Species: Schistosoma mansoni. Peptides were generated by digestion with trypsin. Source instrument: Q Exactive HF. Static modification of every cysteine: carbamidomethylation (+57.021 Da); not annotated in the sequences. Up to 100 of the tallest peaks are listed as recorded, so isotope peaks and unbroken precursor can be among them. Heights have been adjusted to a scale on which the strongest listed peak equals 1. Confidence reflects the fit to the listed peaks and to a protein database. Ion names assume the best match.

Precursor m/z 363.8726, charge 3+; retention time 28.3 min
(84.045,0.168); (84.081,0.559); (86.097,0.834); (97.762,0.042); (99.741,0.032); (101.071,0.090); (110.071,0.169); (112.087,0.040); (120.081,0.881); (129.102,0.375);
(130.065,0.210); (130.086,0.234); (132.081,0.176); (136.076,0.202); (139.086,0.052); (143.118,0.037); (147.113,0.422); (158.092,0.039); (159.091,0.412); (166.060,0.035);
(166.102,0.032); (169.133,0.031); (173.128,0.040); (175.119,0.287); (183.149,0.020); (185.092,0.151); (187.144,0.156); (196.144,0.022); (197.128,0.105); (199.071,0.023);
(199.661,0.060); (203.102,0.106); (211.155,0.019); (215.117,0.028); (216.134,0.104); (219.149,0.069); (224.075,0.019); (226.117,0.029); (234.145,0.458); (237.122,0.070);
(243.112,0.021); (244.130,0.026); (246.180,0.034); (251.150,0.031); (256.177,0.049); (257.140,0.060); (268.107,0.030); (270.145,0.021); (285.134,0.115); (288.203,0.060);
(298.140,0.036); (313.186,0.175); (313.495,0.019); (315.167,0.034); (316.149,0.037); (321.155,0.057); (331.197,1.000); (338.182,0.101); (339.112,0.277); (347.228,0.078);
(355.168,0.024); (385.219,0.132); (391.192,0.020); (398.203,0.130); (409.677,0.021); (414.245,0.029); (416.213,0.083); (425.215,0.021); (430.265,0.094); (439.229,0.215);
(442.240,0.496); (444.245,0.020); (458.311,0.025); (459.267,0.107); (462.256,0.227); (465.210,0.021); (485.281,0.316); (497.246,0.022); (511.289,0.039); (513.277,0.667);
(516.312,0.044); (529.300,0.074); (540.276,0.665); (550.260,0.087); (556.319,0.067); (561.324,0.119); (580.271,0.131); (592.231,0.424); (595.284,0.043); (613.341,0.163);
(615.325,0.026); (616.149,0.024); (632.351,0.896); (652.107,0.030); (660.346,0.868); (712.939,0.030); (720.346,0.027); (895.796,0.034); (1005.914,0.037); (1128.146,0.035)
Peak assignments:
  147.113 y1
  234.145 y2
  331.197 y3
  166.102 y3^2+
  430.265 y4
  256.177 b2
  385.219 b3
  442.240 b4
  513.277 b5
  257.140 b5^2+
  660.346 b6
  129.102 y1-18
  130.086 y1-17
  216.134 y2-18
  313.186 y3-18
  120.081 b2-17^2+
  425.215 b4-17
  414.245 a4
  485.281 a5
  632.351 a6
  84.045 imm. E-18
  84.081 imm. K-17
  112.087 imm. R-17
Top hit: RVEGAFVPSK, almost certain, 99%
PTMs: none; Elemental formula: C49H80N14O14; Monoisotopic mass: 1088.5978 Da; Mass error: -1.7 ppm; Explained intensity: 52%; Backbone bonds with an ion: 8 of 9; Neutral mass: 1088.596 Da; Residues whose order the peaks leave open: R1-V2